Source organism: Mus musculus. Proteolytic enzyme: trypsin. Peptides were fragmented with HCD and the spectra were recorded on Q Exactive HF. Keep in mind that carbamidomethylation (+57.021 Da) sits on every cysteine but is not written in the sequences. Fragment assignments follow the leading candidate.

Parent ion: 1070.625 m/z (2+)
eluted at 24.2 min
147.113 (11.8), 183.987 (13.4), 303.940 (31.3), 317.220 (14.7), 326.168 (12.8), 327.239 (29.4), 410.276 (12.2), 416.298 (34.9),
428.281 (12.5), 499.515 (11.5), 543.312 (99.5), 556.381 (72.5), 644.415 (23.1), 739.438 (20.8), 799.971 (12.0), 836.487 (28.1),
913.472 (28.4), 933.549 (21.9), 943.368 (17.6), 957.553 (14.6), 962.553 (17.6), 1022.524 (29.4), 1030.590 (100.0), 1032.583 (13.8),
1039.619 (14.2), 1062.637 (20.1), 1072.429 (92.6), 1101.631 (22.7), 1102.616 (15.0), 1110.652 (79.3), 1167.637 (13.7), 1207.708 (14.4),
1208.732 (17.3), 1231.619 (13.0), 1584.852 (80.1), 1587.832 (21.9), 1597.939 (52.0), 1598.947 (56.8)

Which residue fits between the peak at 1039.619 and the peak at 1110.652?
The observed gap, 71.033, agrees with the residue mass of alanine (A), 71.037.

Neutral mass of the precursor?
(m/z − 1.00728) × 2 = 2139.235 Da.

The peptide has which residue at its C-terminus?
Lysine (K)

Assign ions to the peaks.
1030.59 -> y(10), 543.31 -> y(5), 1584.85 -> y(15), 1110.65 -> b(10), 556.38 -> b(5), 1598.95 -> b(15)+i, 1597.94 -> b(15), 327.24 -> b(3), 836.49 -> y(8), 1101.63 -> y(11), 933.55 -> y(9), 739.44 -> y(7), 317.22 -> y(3), 1207.71 -> b(11), 1039.62 -> b(9), 428.28 -> b(4), 410.28 -> b(4)-H2O, 147.11 -> y(1)

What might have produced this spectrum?
KVVTKPKEEAPPPPVPEVAK
Match confidence: very strong, 99%

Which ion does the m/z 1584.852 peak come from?
m/z 1584.852 = y(15); the last 15 residues (PKEEAPPPPVPEVAK), charge 1+.

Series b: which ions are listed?
b3, b4, b5, b9, b10, b11 and b15.

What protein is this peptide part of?
Titin (Ttn, E9Q8N1), residues 8989 to 9008.

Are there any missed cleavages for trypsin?
Yes; the enzyme missed 2, after K1 and K7.